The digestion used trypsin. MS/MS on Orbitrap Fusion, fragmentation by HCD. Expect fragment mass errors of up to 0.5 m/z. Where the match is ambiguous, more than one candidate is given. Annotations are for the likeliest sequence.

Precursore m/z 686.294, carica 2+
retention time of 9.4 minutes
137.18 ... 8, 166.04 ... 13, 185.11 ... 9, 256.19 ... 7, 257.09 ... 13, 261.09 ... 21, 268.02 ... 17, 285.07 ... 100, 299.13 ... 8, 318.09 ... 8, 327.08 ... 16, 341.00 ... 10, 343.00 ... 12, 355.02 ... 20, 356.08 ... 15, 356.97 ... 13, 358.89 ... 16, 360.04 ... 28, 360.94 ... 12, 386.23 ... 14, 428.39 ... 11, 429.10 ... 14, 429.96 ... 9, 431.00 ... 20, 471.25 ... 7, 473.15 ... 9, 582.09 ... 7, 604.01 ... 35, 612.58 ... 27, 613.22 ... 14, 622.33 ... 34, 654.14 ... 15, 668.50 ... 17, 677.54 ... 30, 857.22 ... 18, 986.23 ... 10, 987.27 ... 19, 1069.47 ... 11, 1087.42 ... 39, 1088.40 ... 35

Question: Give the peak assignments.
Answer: 185.11 -> y1 | 257.09 -> a2 | 285.07 -> b2 | 386.23 -> b3 | 428.39 -> y3 | 429.10 -> y7++ | 604.01 -> y10-H2O++ | 654.14 -> y5-H2O | 677.54 -> precursor-H2O++ | 857.22 -> y7 | 986.23 -> y8 | 1069.47 -> y9-H2O | 1087.42 -> y9

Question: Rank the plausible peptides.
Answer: FHTENAEDQDR(+10.01) (very strong)

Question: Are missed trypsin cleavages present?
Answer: No missed sites.

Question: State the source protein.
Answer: Trehalose synthase complex regulatory subunit TSL1 (TSL1, P38427), residues 931 to 941.

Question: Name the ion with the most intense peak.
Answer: m/z 285.07 is labelled b2, which refers to the first 2 residues (FH), charge 1+.

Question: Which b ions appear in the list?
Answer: b2 and b3.